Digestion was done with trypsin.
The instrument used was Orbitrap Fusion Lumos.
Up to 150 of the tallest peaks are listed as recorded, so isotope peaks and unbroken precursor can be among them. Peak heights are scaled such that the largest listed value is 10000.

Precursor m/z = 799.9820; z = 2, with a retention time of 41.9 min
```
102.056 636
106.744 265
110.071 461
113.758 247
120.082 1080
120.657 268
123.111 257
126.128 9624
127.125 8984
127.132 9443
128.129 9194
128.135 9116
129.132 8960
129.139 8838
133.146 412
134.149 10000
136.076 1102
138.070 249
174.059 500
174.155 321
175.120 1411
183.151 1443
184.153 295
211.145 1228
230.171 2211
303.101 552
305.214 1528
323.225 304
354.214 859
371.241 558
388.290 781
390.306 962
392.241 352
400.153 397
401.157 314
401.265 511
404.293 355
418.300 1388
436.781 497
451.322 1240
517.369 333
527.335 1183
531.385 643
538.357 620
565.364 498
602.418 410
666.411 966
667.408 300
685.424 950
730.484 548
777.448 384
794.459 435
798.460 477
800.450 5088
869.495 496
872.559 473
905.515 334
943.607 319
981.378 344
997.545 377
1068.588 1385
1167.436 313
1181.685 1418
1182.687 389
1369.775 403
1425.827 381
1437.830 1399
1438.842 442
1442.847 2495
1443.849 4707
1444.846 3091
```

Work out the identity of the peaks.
[(175.120, "y1"), (371.241, "y3"), (527.335, "y5"), (869.495, "y9"), (997.545, "y10"), (1068.588, "y11"), (1181.685, "y12"), (418.300, "b1"), (531.385, "b2"), (602.418, "b3"), (730.484, "b4"), (872.559, "b6"), (943.607, "b7"), (354.214, "y3-NH3"), (390.306, "a1"), (102.056, "Imm-E"), (305.214, "tag ion"), (126.128, "reporter ion"), (127.125, "reporter ion"), (127.132, "reporter ion"), (128.129, "reporter ion"), (128.135, "reporter ion"), (129.132, "reporter ion"), (129.139, "reporter ion"), (133.146, "reporter ion"), (134.149, "reporter ion"), (1182.687, "y12 M+1")]

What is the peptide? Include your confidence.
(tmtpro)-ILAQAAAEGVPVR - 99%

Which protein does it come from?
Protein YIF1B (Yif1b, Q9CX30), residues 268 to 280.

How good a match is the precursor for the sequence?
A theoretical m/z of 799.9811 puts the error at +1.1 ppm.

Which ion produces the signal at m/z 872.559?
m/z 872.559 is identified as b6, representing the first 6 residues (ILAQAA), charge 1+.

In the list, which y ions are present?
y1, y3, y5, y9, y10, y11 and y12.